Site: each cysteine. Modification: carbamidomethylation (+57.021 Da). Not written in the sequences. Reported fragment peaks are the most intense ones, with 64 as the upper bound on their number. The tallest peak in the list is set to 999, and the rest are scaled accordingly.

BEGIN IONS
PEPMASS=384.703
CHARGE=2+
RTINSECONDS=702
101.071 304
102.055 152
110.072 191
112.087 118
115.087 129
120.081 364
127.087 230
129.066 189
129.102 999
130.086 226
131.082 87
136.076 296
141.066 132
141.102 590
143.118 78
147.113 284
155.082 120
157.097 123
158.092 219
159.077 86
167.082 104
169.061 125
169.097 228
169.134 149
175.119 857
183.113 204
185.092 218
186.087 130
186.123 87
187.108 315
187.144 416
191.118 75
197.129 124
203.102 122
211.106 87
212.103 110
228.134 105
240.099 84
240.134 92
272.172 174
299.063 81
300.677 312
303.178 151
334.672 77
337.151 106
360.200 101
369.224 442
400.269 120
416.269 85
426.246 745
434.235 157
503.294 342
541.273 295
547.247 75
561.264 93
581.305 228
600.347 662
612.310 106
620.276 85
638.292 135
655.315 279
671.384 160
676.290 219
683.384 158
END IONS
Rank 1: LNDGPPR, probability 0.99
Mods: none
Molecular formula: C32H53N11O11
Cleavages seen: 6 of 6
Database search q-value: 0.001
Observed mass: 767.391 Da
What each peak is: y1 +R = 175.12, y2 +P = 272.17, y3 +P = 369.22, y4 +G = 426.25, y5 +D = 541.27, y6 +N = 655.32, b2 +LN = 228.13, y1-NH3 = 158.09, y6-NH3 = 638.29, b2-NH3 = 211.11, imm. R-NH3 = 112.09

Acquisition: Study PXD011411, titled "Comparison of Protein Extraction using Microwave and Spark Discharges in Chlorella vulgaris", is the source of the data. The sample originates from Chlorella vulgaris. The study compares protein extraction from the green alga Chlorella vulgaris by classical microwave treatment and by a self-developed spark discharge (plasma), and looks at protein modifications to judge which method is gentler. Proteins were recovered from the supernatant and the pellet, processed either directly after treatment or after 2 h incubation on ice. Experimental condition: material: whole cells; treatment: spark discharge; extract: pellet; time: directly processed. Enzyme used for proteolysis: trypsin. Measured on Q Exactive (HCD).